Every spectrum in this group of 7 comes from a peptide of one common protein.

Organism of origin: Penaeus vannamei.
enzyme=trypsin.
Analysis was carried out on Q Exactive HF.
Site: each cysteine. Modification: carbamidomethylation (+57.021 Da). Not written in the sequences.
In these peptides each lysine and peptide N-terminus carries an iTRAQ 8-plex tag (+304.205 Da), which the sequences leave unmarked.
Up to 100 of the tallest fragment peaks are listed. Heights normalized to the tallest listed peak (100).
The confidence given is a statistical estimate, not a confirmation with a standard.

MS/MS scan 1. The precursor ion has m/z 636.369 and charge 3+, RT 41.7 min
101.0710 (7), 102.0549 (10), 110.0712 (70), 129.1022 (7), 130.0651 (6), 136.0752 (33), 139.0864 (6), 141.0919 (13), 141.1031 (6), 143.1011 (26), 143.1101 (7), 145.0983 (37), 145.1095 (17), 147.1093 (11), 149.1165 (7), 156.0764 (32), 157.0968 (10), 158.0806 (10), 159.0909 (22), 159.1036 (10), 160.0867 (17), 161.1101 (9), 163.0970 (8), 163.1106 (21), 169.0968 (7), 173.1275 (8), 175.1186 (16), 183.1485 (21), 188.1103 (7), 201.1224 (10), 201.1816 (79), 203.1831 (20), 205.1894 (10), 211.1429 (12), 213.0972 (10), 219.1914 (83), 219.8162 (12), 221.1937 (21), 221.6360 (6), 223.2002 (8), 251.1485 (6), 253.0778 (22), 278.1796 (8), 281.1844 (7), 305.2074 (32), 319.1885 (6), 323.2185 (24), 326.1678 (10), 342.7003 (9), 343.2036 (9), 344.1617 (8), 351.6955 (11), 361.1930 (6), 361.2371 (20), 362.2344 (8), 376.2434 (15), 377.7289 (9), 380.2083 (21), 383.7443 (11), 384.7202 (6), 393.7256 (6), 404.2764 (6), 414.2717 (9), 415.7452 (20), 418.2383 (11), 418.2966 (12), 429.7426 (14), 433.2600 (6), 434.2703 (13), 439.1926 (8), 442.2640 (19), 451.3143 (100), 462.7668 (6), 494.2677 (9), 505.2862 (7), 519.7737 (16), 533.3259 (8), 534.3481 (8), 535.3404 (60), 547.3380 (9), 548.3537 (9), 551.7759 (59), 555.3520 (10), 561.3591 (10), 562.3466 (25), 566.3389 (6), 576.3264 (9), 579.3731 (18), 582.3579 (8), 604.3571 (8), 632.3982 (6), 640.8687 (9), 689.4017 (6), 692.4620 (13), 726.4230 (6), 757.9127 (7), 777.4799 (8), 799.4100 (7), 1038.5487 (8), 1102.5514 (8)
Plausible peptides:
#1 HLM[Oxidation]GVEDLLQK, confident
Labelled peaks: 101.0710 is imm Q, 102.0549 is imm E, 110.0712 is imm H, 221.6360 is b1++, 278.1796 is b2++, 351.6955 is b3++, 380.2083 is b4++, 414.2717 is a1+, 429.7426 is b5++, 442.2640 is b1+, 451.3143 is y1+, 494.2677 is b6++, 551.7759 is b7++, 555.3520 is b2+, 561.3591 is y2-H2O+, 562.3466 is y2-NH3+, 566.3389 is y7-NH3++, 579.3731 is y2+, 692.4620 is y3+, 1038.5487 is b7-CH4SO+, 1102.5514 is b7+

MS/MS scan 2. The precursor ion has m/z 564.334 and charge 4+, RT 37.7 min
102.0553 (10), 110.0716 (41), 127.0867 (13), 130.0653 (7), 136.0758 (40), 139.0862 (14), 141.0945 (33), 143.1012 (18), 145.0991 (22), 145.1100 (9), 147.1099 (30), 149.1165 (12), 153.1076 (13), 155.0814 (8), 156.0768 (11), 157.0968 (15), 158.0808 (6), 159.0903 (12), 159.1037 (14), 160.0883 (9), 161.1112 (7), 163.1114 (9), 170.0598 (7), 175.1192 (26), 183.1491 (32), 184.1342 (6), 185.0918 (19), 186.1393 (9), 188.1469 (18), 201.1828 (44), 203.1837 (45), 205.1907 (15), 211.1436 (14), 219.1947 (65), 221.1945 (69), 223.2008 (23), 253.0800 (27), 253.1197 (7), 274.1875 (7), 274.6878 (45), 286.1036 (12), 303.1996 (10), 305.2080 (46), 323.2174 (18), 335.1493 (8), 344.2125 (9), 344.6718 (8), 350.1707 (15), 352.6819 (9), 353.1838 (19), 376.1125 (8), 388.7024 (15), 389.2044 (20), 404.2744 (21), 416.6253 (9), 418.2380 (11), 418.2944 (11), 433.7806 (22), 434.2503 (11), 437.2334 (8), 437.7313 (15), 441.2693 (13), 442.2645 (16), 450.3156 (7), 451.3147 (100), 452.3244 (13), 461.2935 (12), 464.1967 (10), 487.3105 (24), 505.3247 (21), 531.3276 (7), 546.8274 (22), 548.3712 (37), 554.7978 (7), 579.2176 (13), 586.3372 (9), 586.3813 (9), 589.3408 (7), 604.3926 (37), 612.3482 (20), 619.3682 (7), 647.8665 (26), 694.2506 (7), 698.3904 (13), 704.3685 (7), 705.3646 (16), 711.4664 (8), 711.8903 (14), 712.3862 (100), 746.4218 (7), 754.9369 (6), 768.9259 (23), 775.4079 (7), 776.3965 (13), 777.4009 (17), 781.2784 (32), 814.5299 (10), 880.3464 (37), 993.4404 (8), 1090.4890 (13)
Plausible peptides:
#1 EKPEMAELIGPK, confident
Labelled peaks: 102.0553 is imm E, 274.6878 is y2++, 303.1996 is y3++, 433.7806 is b2++, 434.2503 is b1+, 451.3147 is y1+, 546.8274 is b4++, 548.3712 is y2+, 612.3482 is b5++, 647.8665 is b6++, 712.3862 is b7++, 768.9259 is b8++, 814.5299 is y5-NH3+
Further peaks fit a co-eluting peptide: VTVPIVSDDECR (3+, m/z 565.29): 175.1192 is y1+, 335.1493 is y2+, 505.3247 is b2+, 579.2176 is y4+, 604.3926 is b3+, 781.2784 is y6+, 880.3464 is y7+

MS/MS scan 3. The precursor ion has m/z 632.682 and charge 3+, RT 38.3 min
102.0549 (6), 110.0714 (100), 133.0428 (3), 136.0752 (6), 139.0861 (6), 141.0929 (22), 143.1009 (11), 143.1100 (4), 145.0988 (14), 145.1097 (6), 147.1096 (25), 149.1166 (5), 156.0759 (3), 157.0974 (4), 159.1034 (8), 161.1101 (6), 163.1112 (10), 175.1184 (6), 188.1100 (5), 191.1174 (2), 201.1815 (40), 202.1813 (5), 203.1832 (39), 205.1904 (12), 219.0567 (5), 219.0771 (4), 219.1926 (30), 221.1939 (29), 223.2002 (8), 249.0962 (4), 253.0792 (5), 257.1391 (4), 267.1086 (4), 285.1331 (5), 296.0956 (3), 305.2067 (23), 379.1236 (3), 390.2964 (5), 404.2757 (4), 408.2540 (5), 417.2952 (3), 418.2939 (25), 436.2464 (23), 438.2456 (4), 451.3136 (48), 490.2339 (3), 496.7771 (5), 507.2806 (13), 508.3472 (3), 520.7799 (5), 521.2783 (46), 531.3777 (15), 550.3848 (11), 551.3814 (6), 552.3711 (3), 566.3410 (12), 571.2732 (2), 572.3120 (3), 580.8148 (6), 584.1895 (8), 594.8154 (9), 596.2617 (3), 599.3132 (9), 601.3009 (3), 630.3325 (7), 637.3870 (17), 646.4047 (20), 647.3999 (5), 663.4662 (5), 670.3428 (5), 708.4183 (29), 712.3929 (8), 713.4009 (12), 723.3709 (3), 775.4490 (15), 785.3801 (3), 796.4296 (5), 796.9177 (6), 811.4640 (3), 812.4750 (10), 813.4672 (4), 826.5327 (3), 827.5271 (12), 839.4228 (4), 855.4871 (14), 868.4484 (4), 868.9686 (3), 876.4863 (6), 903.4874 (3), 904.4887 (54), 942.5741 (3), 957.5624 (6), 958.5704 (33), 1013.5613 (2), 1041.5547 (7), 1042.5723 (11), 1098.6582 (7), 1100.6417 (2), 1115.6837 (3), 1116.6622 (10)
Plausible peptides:
#1 LLDEEHFAADK, confident
Labelled peaks: 102.0549 is imm E, 110.0714 is imm H, 390.2964 is a1+, 418.2939 is b1+, 451.3136 is y1+, 496.7771 is y6++, 521.2783 is b6++, 531.3777 is b2+, 566.3410 is y2+, 594.8154 is b7++, 630.3325 is b8++, 637.3870 is y3+, 646.4047 is b3+, 708.4183 is y4+, 723.3709 is b10++, 775.4490 is b4+, 855.4871 is y5+, 904.4887 is b5+, 1013.5613 is a6+, 1041.5547 is b6+

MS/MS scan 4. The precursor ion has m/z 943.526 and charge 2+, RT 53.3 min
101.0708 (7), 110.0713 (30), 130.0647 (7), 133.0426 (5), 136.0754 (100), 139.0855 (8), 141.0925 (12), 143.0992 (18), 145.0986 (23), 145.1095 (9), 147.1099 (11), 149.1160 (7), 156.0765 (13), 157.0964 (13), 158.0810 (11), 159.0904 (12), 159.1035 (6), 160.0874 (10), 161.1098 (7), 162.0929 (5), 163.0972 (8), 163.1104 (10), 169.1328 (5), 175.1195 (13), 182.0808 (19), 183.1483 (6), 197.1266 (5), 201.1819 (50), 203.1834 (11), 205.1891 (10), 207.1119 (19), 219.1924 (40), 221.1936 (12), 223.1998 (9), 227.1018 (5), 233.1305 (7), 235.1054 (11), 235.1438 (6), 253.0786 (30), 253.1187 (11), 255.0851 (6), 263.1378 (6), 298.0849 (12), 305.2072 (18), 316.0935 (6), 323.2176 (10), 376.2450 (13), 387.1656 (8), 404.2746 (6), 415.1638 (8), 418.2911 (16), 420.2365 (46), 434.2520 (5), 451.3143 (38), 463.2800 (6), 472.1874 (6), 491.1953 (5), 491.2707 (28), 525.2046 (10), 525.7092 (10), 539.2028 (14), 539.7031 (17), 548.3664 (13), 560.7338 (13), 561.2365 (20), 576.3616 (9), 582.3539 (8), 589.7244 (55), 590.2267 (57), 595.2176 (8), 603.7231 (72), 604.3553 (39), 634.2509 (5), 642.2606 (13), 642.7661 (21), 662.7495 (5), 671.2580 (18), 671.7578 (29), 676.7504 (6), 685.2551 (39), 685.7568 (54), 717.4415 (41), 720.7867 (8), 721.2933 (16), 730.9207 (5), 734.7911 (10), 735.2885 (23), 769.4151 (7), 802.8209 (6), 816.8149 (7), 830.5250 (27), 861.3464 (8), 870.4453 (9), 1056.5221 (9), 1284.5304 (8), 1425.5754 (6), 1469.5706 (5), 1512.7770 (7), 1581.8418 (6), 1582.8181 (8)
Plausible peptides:
#1 DALLLWCQMK, confident
Labelled peaks: 101.0708 is imm Q, 133.0426 is imm C(cam), 159.0904 is imm W, 420.2365 is b1+, 451.3143 is y1+, 463.2800 is a2+, 491.2707 is b2+, 576.3616 is a3+, 582.3539 is y2+, 604.3553 is b3+, 717.4415 is b4+, 830.5250 is b5+, 870.4453 is y4+, 1056.5221 is y5+

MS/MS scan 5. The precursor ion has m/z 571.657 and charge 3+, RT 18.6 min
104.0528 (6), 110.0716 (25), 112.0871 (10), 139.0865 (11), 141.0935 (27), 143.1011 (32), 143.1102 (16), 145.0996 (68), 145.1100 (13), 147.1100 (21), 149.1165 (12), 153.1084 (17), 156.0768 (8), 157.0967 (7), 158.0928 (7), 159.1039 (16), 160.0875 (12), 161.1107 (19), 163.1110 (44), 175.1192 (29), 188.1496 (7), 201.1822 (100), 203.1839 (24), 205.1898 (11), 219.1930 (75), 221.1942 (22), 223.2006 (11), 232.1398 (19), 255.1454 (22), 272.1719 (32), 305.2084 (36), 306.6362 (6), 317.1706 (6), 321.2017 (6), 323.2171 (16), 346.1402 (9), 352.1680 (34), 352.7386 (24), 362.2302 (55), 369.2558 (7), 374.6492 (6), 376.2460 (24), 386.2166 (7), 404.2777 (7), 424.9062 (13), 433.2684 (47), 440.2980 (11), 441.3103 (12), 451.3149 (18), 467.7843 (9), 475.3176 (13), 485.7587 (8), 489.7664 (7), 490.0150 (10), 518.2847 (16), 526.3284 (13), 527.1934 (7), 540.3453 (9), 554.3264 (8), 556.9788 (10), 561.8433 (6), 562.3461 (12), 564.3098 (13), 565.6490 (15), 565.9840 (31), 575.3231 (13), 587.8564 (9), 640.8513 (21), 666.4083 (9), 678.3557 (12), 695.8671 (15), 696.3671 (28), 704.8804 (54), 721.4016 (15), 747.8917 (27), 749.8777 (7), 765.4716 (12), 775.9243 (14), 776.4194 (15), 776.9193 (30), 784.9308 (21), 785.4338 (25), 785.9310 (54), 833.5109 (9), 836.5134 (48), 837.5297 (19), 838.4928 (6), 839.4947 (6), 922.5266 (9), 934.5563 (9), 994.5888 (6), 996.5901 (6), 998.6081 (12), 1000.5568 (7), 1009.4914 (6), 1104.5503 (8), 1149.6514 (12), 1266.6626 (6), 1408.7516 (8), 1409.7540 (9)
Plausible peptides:
#1 QMNTTEKPR, confident
Labelled peaks: 104.0528 is imm M, 112.0871 is imm R-NH3, 158.0928 is y1-NH3+, 175.1192 is y1+, 255.1454 is y2-NH3+, 272.1719 is y2+, 352.7386 is y3++, 433.2684 is b1+, 467.7843 is y5++, 564.3098 is b2+, 565.6490 is parent-H2O+++, 565.9840 is parent-NH3+++, 575.3231 is y7++, 640.8513 is y8++, 678.3557 is b3+, 721.4016 is b7++, 833.5109 is y4+, 934.5563 is y5+, 1009.4914 is b6+, 1149.6514 is y7+

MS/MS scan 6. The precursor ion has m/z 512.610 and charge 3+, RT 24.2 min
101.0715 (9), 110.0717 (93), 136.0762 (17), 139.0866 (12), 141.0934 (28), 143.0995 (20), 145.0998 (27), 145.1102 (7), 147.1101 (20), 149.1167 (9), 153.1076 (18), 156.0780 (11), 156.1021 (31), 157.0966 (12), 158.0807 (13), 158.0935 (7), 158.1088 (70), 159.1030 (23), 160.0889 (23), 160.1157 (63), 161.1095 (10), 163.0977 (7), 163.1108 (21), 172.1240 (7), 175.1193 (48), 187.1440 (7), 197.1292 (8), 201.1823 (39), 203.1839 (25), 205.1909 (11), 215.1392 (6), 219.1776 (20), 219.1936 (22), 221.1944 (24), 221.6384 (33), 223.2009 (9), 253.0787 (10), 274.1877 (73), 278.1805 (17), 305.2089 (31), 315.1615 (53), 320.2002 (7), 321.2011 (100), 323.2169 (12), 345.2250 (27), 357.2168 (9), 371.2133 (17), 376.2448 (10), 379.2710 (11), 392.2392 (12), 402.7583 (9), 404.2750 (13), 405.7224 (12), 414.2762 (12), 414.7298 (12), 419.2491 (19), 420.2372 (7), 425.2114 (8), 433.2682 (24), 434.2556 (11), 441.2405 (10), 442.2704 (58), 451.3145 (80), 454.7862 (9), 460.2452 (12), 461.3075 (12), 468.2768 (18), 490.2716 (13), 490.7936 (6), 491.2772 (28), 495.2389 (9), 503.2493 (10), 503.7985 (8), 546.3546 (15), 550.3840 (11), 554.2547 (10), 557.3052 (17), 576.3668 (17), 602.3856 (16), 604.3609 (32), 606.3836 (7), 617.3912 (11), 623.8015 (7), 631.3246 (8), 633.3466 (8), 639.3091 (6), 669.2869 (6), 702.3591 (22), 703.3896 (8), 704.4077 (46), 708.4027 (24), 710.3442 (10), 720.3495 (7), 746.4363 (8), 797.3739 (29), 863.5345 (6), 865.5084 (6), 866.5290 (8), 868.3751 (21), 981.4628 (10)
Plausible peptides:
#1 HIIAQDESYR, confident
Labelled peaks: 101.0715 is imm Q, 110.0717 is imm H, 136.0762 is imm Y, 158.0935 is y1-NH3+, 175.1193 is y1+, 221.6384 is b1++, 278.1805 is b2++, 305.2089 is whole tag, 414.2762 is a1+, 425.2114 is y3+, 442.2704 is b1+, 554.2547 is y4+, 669.2869 is y5+, 868.3751 is y7+, 981.4628 is y8+

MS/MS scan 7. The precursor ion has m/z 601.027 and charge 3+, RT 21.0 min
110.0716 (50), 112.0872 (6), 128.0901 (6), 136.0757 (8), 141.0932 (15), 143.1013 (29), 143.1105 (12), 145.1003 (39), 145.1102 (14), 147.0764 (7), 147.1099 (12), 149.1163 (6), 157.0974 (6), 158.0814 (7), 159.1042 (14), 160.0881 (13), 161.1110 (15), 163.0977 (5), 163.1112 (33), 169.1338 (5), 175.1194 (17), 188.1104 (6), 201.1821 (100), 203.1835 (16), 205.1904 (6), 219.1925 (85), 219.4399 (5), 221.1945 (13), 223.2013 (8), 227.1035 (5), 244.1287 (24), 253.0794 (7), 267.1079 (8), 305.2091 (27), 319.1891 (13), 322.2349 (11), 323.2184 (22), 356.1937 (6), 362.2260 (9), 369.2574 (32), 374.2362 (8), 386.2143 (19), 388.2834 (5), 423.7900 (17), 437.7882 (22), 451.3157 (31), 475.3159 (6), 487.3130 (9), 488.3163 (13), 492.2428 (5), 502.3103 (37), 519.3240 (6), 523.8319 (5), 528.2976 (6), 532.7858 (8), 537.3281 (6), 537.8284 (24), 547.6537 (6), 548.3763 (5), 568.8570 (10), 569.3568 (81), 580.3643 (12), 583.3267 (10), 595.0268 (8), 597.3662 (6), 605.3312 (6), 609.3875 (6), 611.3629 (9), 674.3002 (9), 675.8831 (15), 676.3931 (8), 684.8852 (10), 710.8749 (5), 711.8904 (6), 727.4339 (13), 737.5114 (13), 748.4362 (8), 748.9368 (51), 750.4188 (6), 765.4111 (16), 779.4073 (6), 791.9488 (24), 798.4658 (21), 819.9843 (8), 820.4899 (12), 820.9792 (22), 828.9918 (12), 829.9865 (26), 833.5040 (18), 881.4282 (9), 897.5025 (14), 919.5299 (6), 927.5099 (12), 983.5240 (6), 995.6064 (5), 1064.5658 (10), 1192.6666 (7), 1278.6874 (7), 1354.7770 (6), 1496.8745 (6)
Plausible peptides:
#1 KHEAFEK, confident
Labelled peaks: 110.0716 is imm H, 369.2574 is b1++, 437.7882 is b2++, 451.3157 is y1+, 502.3103 is b3++, 532.7858 is y6++, 537.8284 is b4++, 580.3643 is y2+, 595.0268 is parent-H2O+++, 611.3629 is b5++, 675.8831 is b6++, 727.4339 is y3+, 737.5114 is b1+, 798.4658 is y4+, 927.5099 is y5+, 1064.5658 is y6+

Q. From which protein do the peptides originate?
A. Spectrin beta chain (C7M84_024728, A0A423U089).